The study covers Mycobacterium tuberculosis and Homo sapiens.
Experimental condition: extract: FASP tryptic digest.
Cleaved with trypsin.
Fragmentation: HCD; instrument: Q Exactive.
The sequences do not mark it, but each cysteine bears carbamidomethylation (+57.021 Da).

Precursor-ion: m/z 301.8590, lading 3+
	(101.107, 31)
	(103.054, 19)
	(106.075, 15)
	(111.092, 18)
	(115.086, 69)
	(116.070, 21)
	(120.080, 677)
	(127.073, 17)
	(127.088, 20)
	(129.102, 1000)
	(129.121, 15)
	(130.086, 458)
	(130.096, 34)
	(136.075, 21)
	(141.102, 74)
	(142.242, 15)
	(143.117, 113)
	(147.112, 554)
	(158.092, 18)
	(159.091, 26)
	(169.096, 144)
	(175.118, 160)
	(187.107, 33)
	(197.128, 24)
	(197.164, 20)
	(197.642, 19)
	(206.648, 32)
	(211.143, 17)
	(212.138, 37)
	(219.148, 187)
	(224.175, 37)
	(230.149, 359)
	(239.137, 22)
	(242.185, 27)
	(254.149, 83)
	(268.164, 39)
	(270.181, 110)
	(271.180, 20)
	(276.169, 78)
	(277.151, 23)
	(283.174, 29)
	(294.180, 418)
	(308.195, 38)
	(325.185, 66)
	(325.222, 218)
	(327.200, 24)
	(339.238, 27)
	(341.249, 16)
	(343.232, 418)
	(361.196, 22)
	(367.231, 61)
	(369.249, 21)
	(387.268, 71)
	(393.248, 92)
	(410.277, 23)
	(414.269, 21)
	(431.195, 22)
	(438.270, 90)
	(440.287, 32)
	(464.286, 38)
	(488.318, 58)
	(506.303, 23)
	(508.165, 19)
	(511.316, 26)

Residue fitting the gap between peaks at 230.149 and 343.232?
A gap of 113.083 fits leucine or isoleucine (L/I), residue mass 113.084.

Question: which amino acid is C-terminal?
The residue is lysine (K).

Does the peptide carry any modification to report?
Nope.

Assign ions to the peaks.
147.112  y1 +K
294.180  y2 +F
393.248  y3 +V
197.128  y3++
464.286  y4 +A
230.149  b2 +TK
343.232  b3 +I
440.287  b4 +P
511.316  b5 +A
129.102  y1-H2O
130.086  y1-NH3
276.169  y2-H2O
277.151  y2-NH3
212.138  b2-H2O
325.222  b3-H2O
141.102  internal-PA-CO
169.096  internal-PA
211.143  internal-IP
242.185  internal-KI
268.164  internal-PAV
339.238  internal-KIP
410.277  internal-KIPA
101.107  imm(K)
120.080  imm(F)

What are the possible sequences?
{"TKIPAVFK": 0.99}

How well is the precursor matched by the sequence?
Theoretical m/z = 301.8603, thus error = -4.2 ppm.